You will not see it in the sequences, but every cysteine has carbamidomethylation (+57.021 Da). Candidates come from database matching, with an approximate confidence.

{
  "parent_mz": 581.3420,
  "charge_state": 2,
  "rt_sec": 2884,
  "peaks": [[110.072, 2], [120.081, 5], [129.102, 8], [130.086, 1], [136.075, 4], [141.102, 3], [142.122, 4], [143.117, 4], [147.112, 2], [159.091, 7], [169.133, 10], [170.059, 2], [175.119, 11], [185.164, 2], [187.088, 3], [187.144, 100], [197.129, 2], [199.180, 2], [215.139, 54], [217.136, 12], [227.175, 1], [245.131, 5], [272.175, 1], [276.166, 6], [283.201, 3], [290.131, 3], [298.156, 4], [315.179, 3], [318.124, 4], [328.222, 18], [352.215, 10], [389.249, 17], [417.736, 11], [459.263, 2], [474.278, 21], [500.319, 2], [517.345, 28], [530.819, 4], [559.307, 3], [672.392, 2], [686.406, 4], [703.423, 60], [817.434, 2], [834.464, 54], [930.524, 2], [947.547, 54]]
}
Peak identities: 175.119 -> y(1) +R | 276.166 -> y(2) +T | 389.249 -> y(3) +L | 517.345 -> y(4) +K | 703.423 -> y(5) +W | 352.215 -> y(5) 2+ | 834.464 -> y(6) +M | 417.736 -> y(6) 2+ | 947.547 -> y(7) +I | 474.278 -> y(7) 2+ | 530.819 -> y(8) 2+ +I | 215.139 -> b(2) +TI | 328.222 -> b(3) +I | 459.263 -> b(4) +M | 500.319 -> y(4)-NH3 | 817.434 -> y(6)-NH3 | 930.524 -> y(7)-NH3 | 197.129 -> b(2)-H2O | 187.144 -> a(2) | 199.180 -> internal II-CO | 217.136 -> internal IM-CO | 227.175 -> internal II | 245.131 -> internal IM | 290.131 -> internal MW-CO | 315.179 -> internal WK | 318.124 -> internal MW | 559.307 -> internal IMWK | 159.091 -> imm. W
Candidates, best first:
- TIIMWKLTR 99%
Elemental formula: C54H92N14O12S | Precursor mass error: -3.9 ppm | Share of listed intensity explained: 89% | Precursor neutral mass: 1160.669 Da | Order taken from the database: none

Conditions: Sample origin: Homo sapiens. The proteins underwent trypsin digestion. Method used for fragmentation: HCD.